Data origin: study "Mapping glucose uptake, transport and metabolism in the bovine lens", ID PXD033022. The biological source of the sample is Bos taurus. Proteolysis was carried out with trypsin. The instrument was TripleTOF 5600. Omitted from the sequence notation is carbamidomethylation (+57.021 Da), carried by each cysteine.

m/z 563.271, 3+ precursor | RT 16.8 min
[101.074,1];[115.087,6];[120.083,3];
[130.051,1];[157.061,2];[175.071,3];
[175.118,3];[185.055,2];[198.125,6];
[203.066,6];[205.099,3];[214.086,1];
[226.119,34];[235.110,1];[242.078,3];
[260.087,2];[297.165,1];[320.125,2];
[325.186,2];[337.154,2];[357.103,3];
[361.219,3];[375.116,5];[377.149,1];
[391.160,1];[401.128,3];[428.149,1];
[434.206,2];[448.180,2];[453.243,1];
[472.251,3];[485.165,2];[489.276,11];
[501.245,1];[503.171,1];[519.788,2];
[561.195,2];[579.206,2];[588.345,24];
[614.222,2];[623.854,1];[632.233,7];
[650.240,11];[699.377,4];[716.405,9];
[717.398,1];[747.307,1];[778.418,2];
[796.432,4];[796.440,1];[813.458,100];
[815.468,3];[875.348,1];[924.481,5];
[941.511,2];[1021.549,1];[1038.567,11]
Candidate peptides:
#1 DSGDFGAPQPQVQSVR [secure]
Molecular formula: C71H110N22O26 | Share of listed intensity explained: 87% | Bonds covered: 12 of 15 | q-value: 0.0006 | Protein match: Beta-crystallin B2 (CRYBB2, P02522) | Organism: Bos taurus | Measured neutral mass: 1686.791 Da
Identified fragments: 120.083 (imm. F), 175.071 (a2), 175.118 (y1), 185.055 (b2-H2O), 198.125 (PQ-CO internal), 203.066 (b2), 226.119 (PQ internal), 242.078 (b3-H2O), 260.087 (b3), 320.125 (GDF internal), 325.186 (PQV internal), 357.103 (b4-H2O), 361.219 (y3), 375.116 (b4), 391.160 (DFGA internal), 453.243 (QPQV internal), 472.251 (y4-NH3), 489.276 (y4), 519.788 (y9^2), 561.195 (b6-H2O), 579.206 (b6), 588.345 (y5), 632.233 (b7-H2O), 650.240 (b7), 699.377 (y6-NH3), 716.405 (y6), 796.432 (y7-NH3), 813.458 (y7), 875.348 (b9), 924.481 (y8-NH3), 941.511 (y8), 1021.549 (y9-NH3), 1038.567 (y9)